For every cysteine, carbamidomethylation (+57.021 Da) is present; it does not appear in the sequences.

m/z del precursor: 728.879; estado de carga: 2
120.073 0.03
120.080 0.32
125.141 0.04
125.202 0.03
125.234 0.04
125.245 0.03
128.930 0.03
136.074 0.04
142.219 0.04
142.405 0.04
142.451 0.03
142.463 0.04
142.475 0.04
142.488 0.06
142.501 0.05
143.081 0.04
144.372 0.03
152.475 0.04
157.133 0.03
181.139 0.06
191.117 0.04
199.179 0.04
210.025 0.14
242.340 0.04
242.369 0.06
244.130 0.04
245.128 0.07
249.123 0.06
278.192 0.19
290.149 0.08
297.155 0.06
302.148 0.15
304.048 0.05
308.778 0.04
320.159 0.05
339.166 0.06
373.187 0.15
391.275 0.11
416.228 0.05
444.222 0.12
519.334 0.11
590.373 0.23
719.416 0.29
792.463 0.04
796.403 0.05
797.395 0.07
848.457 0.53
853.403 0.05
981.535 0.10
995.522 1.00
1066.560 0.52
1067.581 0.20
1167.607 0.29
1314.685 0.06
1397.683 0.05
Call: AAFTAFEEAQLPR(+6.02) (confidence 99%)
Elemental formula: C60[13C]6H99N17O20; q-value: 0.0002; Neutral mass: 1455.743 Da; Order not fixed by the main ion series: none
Peaks accounted for: Imm-F 120.080, b2 143.081, y1 181.139, internal-FT 249.123, y2 278.192, b3 290.149, internal-AFT-H2O 302.148, internal-AFT 320.159, b4-H2O 373.187, y3 391.275, b5-H2O 444.222, y4 519.334, y5 590.373, y6 719.416, y7 848.457, y8 995.522, y9 1066.560, y10 1167.607, y11 1314.685

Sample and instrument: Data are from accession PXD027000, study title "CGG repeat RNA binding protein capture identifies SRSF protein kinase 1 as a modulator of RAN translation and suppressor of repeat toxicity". The sample was prepared from Homo sapiens. Sample conditions: strain: HEK293T; material: cells; extract: FLAG pull-down of PP7-tagged RNA. Protease for the digest: trypsin. Instrument = Orbitrap Fusion; fragmentation = HCD.